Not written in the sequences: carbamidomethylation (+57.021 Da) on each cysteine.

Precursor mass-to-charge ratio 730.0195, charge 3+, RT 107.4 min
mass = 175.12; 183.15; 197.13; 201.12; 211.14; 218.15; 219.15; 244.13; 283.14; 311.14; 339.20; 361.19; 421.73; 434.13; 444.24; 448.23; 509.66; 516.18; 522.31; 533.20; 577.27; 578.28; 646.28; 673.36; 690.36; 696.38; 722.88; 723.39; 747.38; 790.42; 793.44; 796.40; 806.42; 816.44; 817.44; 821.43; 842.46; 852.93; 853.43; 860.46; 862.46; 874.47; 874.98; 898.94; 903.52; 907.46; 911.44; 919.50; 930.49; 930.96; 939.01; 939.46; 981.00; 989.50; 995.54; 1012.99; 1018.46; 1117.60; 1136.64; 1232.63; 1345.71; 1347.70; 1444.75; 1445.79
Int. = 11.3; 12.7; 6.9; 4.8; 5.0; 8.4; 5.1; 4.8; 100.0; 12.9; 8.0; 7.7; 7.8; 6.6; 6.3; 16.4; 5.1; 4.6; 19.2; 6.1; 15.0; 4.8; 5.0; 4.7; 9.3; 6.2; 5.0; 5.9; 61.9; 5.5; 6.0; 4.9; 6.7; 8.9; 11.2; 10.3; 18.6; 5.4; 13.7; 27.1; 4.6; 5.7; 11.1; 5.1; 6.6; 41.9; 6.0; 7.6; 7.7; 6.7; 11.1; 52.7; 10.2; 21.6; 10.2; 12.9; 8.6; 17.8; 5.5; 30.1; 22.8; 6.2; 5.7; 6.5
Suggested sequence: YFGDNM[+15.9949]VIDKEIGLEWSR
Assignment confidence: 0.99
Mods: oxidation on M6; Intensity explained: 61%; Cleavages seen: 14 of 17; Protein: Oligopeptidase F (BATR1942_03410, A0ABM5LV82); Species: Bacillus atrophaeus; Measured neutral mass: 2187.037 Da; Order not fixed by the main ion series: G3-D4, M6-V7, W16-S17
Assignments: 175.12 -> y_1, 244.13 -> int(DK), 283.14 -> a_2, 311.14 -> b_2, 448.23 -> y_3, 577.27 -> y_4, 673.36 -> y_11(2+), 690.36 -> y_5, 747.38 -> y_6, 796.40 -> y_13(2+), 821.43 -> y_14-CH4SO(2+), 853.43 -> y_14(2+), 860.46 -> y_7, 907.46 -> y_16-CH4SO(2+), 939.46 -> y_16(2+), 981.00 -> y_17-CH4SO(2+), 989.50 -> y_8, 1012.99 -> y_17(2+), 1117.60 -> y_9, 1232.63 -> y_10, 1345.71 -> y_11

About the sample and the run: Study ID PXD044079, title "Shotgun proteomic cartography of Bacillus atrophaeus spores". Species: Bacillus atrophaeus ATCC 9372. Sample conditions: strain: ATCC 9372; material: spores; extract: SDS-PAGE single band, trypsin digest. Cleavage enzyme: trypsin. Acquisition was done on Q Exactive HF.